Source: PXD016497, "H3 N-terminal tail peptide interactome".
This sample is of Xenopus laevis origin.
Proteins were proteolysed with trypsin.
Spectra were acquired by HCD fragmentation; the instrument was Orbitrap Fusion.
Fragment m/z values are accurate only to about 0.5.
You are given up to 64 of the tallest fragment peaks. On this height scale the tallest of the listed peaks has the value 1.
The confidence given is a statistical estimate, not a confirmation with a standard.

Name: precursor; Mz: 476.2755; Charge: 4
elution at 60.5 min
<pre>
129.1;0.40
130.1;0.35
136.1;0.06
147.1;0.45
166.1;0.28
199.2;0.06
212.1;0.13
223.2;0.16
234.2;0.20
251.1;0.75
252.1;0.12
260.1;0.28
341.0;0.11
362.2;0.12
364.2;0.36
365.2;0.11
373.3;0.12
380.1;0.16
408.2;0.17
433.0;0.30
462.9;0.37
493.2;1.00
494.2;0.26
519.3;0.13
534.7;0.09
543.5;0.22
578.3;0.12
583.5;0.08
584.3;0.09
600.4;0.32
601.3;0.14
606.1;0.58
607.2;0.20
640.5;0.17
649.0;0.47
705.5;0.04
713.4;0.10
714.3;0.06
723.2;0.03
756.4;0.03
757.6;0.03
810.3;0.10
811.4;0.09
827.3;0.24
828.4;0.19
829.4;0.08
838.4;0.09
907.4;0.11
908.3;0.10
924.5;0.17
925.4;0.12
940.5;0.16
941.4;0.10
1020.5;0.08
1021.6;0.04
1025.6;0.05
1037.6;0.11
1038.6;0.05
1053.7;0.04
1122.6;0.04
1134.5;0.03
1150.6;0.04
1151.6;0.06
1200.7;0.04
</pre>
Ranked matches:
* IHIELPNEQARLDILK [99%]
Modified residues: none | Molecular formula: C85H144N24O25 | Mass error: -0.3 ppm | Bond coverage: 11 of 15 | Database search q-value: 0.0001 | Residues the ladder does not order: I1-H2, E8-A10, L12-D13
Matched peaks: y_1 (147.1); y_2 (260.1); y_3 (373.3); y_5 (601.3); y_6 (757.6); y_9^2 (543.5); y_10^2 (600.4); y_11^2 (649.0); y_11^3 (433.0); y_12^2 (705.5); b_2 (251.1); b_3 (364.2); b_4 (493.2); y_1-H2O (129.1); y_5-NH3 (584.3); b_13-H2O^2 (756.4); a_2 (223.2); a_5 (578.3); b_3 isotope (365.2); b_4 isotope (494.2)